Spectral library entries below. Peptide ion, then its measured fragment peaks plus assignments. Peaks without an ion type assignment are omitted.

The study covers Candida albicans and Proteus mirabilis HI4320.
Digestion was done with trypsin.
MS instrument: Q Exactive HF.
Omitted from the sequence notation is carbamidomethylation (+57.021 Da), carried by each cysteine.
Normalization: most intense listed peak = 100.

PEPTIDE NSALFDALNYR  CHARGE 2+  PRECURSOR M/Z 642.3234
[
> 120.081 88 immonium F
> 136.075 49 immonium Y
> 175.118 65 y1+
> 184.070 19 b2-H2O+
> 185.054 24 b2-NH3+
> 202.082 89 b2+
> 228.134 26 int LN
> 256.092 23 b3-NH3+
> 273.118 68 b3+
> 636.347 100 y5+
> 751.367 61 y6+
> 898.438 75 y7+
> 1011.515 38 y8+
]
Assignment confidence: 99%

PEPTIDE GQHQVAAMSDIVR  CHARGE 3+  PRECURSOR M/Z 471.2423
[
> 158.093 23 a2+
> 175.119 100 y1+
> 257.161 15 y2-NH3+
> 274.187 17 y2+
> 316.150 13 int SDI
> 323.145 18 b3+
> 387.271 67 y3+
> 451.205 23 b4+
> 502.296 30 y4+
> 550.274 16 b5+
> 589.332 81 y5+
> 692.344 14 b7+
> 720.373 27 y6+
> 791.408 18 y7+
]
Assignment confidence: 99%